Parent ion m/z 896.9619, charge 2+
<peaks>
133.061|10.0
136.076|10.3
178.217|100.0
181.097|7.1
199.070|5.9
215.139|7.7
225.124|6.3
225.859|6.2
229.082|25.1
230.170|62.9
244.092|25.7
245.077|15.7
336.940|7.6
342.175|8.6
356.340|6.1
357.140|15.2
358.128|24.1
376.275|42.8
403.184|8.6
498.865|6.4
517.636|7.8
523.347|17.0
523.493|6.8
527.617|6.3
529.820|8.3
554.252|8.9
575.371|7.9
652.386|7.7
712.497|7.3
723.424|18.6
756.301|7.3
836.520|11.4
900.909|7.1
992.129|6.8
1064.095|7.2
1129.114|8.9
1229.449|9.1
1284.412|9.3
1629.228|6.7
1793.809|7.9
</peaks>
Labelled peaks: 376.275 y1 | 523.347 y2 | 652.386 y3 | 723.424 y4 | 229.082 b2 | 357.140 b3 | 230.170 intact tag
Top candidate: [Acetyl]-ADQLTEEQIAEFK[TMT6plex] [99%]
Calculated mass: 1791.9093 Da
Precursor mass error: -0.1 ppm
Backbone bonds with an ion: 6 of 12
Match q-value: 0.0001
Stretches of unproven order: A1-D2, L4-I9

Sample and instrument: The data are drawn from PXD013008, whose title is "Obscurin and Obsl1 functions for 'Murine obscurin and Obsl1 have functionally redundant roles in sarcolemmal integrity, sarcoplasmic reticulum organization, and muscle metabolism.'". The sample originates from Mus musculus. Sample conditions: run type: fraction series; material: tibialis anterior muscle. Peptides were generated by digestion with trypsin. These are HCD spectra acquired on LTQ Orbitrap Elite.